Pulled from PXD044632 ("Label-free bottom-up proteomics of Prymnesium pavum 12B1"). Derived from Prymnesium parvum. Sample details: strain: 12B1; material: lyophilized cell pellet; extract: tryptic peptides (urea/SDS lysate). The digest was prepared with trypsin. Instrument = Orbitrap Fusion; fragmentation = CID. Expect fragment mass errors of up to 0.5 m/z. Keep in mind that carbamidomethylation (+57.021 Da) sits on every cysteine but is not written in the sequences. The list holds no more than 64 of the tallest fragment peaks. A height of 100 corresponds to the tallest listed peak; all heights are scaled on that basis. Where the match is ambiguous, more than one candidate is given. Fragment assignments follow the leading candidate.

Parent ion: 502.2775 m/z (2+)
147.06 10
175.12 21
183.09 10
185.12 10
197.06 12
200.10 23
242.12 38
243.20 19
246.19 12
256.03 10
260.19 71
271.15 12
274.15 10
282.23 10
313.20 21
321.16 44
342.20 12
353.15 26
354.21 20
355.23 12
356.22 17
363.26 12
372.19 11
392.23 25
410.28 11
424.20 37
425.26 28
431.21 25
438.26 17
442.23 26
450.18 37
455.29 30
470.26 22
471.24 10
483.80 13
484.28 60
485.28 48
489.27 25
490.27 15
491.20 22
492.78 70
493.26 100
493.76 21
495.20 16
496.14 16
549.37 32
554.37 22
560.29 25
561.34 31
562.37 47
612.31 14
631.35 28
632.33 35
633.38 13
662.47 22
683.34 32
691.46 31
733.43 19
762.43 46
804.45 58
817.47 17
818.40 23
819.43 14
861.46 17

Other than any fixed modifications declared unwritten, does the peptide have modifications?
Modifications to report: none.

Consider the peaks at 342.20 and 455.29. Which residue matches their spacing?
A residue mass of 113.08, that of leucine or isoleucine (L/I), matches the observed gap of 113.09.

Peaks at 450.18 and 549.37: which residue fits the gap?
Gap 99.19: valine (V), residue mass 99.07.

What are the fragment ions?
175.12 (y1 +R); 363.26 (y3 +ST); 450.18 (y4 +S); 549.37 (y5 +V); 662.47 (y6 +L); 733.43 (y7 +A); 804.45 (y8 +A); 200.10 (b2 +AQ); 271.15 (b3 +A); 342.20 (b4 +A); 455.29 (b5 +L); 554.37 (b6 +V); 183.09 (b2-NH3); 438.26 (b5-NH3); 493.26 (precursor-H2O(2+))

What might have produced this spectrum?
AQAALVSSTR
Certainty: 0.99
Could also be: none found

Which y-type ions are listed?
y1, y3, y4, y5, y6, y7 and y8.

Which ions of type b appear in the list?
b2, b3, b4, b5 and b6.